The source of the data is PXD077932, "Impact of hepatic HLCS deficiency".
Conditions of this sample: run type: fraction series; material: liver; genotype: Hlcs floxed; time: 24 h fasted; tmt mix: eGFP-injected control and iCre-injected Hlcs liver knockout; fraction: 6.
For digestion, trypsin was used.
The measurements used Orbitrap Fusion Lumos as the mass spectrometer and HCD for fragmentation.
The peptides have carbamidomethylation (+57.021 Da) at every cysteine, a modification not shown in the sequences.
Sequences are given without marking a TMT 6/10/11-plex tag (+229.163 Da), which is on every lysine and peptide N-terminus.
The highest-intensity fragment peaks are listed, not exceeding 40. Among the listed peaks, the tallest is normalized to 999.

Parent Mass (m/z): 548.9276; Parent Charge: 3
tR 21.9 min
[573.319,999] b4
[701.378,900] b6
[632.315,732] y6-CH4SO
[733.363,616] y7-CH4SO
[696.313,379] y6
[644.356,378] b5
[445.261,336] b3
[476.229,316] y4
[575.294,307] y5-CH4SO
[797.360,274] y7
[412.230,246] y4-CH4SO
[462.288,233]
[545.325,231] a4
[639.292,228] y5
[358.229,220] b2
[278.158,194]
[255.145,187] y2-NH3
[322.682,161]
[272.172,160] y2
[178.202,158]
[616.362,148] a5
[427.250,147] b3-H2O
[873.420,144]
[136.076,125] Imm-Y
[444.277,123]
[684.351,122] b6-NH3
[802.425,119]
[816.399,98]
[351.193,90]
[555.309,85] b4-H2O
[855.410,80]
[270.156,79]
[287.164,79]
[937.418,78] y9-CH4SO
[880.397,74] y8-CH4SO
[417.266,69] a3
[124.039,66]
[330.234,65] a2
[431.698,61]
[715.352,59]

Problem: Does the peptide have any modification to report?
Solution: Yes, record oxidation on M7 and oxidation on M12.

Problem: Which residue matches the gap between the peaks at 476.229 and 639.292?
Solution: Subtraction gives 163.063, which matches the residue mass of tyrosine (Y) (163.063).

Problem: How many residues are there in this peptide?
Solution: Peptide length = 14 residues.

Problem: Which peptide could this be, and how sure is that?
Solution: GASQAGM(ox)TGYGM(ox)PR
ID confidence: firm
Close rivals: n/a

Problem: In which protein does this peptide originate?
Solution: Transgelin-2 (Tagln2, Q9WVA4), residues 183 to 196; number of other genes with the same peptide: 1.